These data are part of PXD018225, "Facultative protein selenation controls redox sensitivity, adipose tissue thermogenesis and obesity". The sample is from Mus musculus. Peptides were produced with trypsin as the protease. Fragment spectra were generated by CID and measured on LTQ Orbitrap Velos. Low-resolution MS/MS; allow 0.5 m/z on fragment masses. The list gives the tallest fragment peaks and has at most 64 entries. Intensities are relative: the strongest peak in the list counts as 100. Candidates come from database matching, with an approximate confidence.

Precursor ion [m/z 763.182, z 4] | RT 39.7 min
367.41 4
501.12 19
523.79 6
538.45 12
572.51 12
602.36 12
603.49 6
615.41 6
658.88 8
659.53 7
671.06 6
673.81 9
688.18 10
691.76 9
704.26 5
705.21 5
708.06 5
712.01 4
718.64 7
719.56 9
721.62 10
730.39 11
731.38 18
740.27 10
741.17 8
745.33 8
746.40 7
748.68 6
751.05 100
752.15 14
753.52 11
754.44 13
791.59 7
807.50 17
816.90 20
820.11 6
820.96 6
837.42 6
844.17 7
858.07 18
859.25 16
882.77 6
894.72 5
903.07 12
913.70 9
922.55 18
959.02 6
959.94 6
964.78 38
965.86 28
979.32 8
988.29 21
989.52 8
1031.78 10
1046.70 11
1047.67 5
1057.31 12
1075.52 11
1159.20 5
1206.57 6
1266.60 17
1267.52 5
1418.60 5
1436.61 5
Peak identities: 367.41 = y_2^2+ +K(+229.16)K(+229.16), 1046.70 = y_5 +PSE, 523.79 = y_5^2+, 751.05 = y_7^2+ +PK(+229.16), 807.50 = y_8^2+ +L, 858.07 = y_9^2+ +T, 922.55 = y_10^2+ +E, 615.41 = y_10^3+, 988.29 = y_11^2+ +M, 1031.78 = y_12^2+ +S, 688.18 = y_12^3+, 731.38 = y_13^3+ +E, 816.90 = y_16^3+ +GAE, 602.36 = b_4, 730.39 = b_6 +GA, 1075.52 = b_9 +EES, 538.45 = b_9^2+, 1206.57 = b_10 +M, 1436.61 = b_12 +ET, 1159.20 = b_18^2+, 913.70 = y_10-H2O^2+, 979.32 = y_11-H2O^2+, 1418.60 = b_12-H2O, 603.49 = b_4 iso1, 1047.67 = y_5 iso1
Call: (+229.16)-LGSDGAEESMETLPK(+229.16)PSEK(+229.16)K(+229.16)
Conf.: almost certain
Could also be: nothing close
Formula: C121[13C]16H229N27[15N]4O43S
Calculated mass: 3048.6824 Da
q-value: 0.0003
Source protein: Nucleolar RNA helicase 2 (Ddx21, Q9JIK5)
Organism: Mus musculus